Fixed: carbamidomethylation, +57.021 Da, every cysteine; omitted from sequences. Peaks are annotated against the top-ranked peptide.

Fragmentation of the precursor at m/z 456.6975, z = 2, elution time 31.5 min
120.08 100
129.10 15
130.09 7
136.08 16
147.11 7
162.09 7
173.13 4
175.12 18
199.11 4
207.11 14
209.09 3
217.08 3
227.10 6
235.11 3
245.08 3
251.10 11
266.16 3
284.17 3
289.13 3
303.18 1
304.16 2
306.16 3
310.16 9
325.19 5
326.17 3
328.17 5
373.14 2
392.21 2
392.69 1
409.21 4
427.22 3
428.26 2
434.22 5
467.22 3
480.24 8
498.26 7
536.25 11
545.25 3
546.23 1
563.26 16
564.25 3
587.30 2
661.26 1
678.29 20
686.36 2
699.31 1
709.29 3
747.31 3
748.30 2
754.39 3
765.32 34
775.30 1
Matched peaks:
mz,ion
120.08,imm(F)
175.12,y1
207.11,a2
217.08,int(DE-CO)
235.11,b2
245.08,int(DE)
289.13,y2-NH3
306.16,y2
373.14,int(DEQ)
434.22,y3
545.25,y4-H2O
546.23,y4-NH3
563.26,y4
661.26,y5-NH3
678.29,y5
747.31,y6-H2O
748.30,y6-NH3
765.32,y6
ID: FSDEQMR
Assignment confidence: very strong, 99%
Molecular formula: C37H57N11O14S | Monoisotopic mass: 911.3807 Da | Backbone bonds with an ion: 6 of 6 | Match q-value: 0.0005 | Precursor neutral mass: 911.380 Da | Peptide ends: one end was not made by the enzyme | Stretches of unproven order: none

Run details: Organisms in this study: Homo sapiens and Mus musculus. Cleavage enzyme: trypsin. The instrument was Orbitrap Exploris 480.